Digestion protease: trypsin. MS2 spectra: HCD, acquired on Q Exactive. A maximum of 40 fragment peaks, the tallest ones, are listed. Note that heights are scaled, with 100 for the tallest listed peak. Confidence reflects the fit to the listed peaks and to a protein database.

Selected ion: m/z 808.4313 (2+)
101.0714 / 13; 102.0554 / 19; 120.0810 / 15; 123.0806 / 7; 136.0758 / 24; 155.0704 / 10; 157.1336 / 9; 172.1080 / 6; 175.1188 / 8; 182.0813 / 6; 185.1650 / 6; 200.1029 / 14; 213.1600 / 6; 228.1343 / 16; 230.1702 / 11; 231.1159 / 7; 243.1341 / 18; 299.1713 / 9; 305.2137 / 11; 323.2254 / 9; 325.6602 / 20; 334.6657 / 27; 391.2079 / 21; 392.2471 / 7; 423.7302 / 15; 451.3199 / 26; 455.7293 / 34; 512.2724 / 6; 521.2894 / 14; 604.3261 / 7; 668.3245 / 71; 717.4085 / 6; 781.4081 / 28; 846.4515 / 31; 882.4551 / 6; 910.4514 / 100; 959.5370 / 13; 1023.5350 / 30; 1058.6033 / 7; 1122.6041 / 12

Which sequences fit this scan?
[TMTpro]-SEM[Oxidation]LEIVQAIY
Est. probability: 0.99

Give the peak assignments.
y1 182.0813 | b1 392.2471 | b2 521.2894 | b3 668.3245 | b4 781.4081 | b5 910.4514 | b6 1023.5350 | b7 1122.6041 | b3-CH4SO 604.3261 | b4-CH4SO 717.4085 | b5-CH4SO 846.4515 | b6-CH4SO 959.5370 | b7-CH4SO 1058.6033 | a5 882.4551 | internal QA-CO 172.1080 | internal IV-CO 185.1650 | internal QA 200.1029 | internal IV 213.1600 | internal VQ 228.1343 | internal LE 243.1341 | internal VQA 299.1713 | immonium Q 101.0714 | immonium E 102.0554 | immonium Y 136.0758 | whole tag 305.2137

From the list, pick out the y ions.
y1.

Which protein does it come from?
Hippocalcin-like protein 1 (HPCAL1, P37235), residues 119 to 129.

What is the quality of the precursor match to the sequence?
The expected m/z is 808.4323, making the error -1.2 ppm.